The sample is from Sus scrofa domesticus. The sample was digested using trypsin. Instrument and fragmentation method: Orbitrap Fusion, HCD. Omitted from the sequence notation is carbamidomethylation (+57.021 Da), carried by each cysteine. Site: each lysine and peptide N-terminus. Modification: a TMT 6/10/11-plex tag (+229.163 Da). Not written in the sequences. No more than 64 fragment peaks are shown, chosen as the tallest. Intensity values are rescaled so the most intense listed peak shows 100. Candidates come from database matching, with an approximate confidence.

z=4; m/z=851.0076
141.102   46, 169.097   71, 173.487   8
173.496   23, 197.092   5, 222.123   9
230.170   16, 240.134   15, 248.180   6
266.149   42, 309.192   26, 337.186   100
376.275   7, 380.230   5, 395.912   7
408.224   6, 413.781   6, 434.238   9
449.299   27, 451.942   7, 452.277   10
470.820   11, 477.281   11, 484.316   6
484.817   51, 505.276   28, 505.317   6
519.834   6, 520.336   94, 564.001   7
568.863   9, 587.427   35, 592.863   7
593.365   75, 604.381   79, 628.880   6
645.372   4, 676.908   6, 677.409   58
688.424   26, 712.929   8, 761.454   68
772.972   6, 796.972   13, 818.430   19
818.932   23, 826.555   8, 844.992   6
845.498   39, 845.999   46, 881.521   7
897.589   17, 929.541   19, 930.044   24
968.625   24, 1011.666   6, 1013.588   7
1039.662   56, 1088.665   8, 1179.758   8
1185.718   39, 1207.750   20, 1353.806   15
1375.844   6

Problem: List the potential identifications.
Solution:
  KPAAAAAPAPAPAPAPAPAPAPPKEEK, probability 99%

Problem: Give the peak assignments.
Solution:
* 141.102 = internal PA-CO
* 169.097 = internal PA
* 230.170 = cleaved tag
* 240.134 = internal PAA
* 266.149 = internal PAP
* 337.186 = internal APAP
* 376.275 = y1
* 395.912 = y6^3+
* 413.781 = b4^2+
* 434.238 = internal PAPAP
* 449.299 = b5^2+
* 451.942 = y8^3+
* 452.277 = y8^3+ M+1
* 484.817 = b6^2+
* 505.276 = internal PAPAPA
* 505.317 = y2
* 520.336 = b7^2+
* 564.001 = y12^3+
* 568.863 = b8^2+
* 587.427 = b1
* 593.365 = y6^2+
* 604.381 = b9^2+
* 628.880 = y7^2+
* 677.409 = y8^2+
* 688.424 = b11^2+
* 712.929 = y9^2+
* 761.454 = y10^2+
* 796.972 = y11^2+
* 826.555 = b4
* 845.498 = y12^2+
* 845.999 = y12^2+ M+1
* 897.589 = b5
* 929.541 = y14^2+
* 930.044 = y14^2+ M+1
* 968.625 = b6
* 1011.666 = a7
* 1013.588 = y16^2+
* 1039.662 = b7
* 1088.665 = y5
* 1179.758 = a9
* 1185.718 = y6
* 1207.750 = b9
* 1353.806 = y8
* 1375.844 = b11